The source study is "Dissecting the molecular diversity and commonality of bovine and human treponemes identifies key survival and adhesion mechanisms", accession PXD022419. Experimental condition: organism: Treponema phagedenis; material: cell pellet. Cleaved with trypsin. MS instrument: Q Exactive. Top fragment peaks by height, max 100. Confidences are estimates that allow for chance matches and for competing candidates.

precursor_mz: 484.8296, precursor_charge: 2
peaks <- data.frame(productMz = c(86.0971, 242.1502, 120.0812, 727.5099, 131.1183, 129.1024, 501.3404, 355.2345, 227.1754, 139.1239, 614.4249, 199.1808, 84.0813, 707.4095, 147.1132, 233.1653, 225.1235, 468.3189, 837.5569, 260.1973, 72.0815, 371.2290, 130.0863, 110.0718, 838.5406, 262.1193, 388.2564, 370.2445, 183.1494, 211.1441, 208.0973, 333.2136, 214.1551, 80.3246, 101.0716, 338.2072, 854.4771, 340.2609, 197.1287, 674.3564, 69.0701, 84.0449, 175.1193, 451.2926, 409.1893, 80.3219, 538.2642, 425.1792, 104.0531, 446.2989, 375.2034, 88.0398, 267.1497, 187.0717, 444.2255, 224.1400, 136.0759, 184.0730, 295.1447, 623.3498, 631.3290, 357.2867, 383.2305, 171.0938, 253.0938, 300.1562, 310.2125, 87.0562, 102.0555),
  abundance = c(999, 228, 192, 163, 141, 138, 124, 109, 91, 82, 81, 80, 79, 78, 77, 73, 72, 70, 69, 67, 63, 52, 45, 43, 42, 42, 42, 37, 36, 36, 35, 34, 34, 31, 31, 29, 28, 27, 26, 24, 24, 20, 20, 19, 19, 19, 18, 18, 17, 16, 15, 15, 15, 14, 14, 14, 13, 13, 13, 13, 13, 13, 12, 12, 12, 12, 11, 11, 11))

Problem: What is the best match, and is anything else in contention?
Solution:
- LQLILQIK, probability 99%

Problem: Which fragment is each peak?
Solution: 86.10 [Imm-L/I], 242.15 [b2], 727.51 [y6], 129.10 [y1-H2O], 501.34 [y4], 355.23 [b3], 227.18 [int. LI], 614.42 [y5], 199.18 [int. LI-CO], 84.08 [Imm-K-NH3], 147.11 [y1], 225.12 [b2-NH3], 468.32 [b4], 260.20 [y2], 371.23 [y3-NH3], 130.09 [y1-NH3], 838.54 [y7-NH3], 388.26 [y3], 370.24 [y3-H2O], 214.16 [a2], 101.07 [Imm-Q], 338.21 [b3-NH3], 340.26 [int. LIL], 84.04 [Imm-Q-NH3], 451.29 [b4-NH3], 224.14 [b2-H2O]

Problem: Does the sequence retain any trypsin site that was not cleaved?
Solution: No missed cleavages.

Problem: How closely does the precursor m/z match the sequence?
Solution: m/z (calc) = 484.8288; error = +1.7 ppm.

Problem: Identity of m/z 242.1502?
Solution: m/z 242.1502 is identified as b2, representing the first 2 residues (LQ), charge 1+.

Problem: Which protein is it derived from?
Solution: DUF1858 domain-containing protein (FUT82_08660, A0A0B7GPE6, Treponema phagedenis), residues 16 to 23.